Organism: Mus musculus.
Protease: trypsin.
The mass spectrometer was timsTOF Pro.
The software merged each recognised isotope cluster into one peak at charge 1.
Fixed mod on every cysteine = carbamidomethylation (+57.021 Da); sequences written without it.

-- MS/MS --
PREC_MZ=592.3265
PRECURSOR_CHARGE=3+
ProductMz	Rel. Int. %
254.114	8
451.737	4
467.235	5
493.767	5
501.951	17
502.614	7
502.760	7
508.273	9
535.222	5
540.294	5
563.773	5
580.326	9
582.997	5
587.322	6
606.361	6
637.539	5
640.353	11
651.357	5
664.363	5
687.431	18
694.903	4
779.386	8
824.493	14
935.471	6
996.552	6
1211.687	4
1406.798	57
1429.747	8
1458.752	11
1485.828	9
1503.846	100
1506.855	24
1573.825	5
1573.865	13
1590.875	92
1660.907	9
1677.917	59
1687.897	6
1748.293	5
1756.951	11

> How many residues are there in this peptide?
Peptide length = 17 residues.

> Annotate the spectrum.
y6 687.431 | y7 824.493 | y13 1406.798 | y14 1503.846 | y14^3 501.951 | y15 1590.875 | y16 1677.917 | b7 664.363 | b8 779.386 | b14 1458.752 | y13-H2O^2 694.903 | y14-H2O 1485.828 | y15-NH3 1573.865 | y16-NH3 1660.907 | b3-H2O 254.114 | int. PPVVD 508.273

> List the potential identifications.
1. PSSPPVVDTAHGK[hydroxyisobutyryl]VLGK (prob. 85%)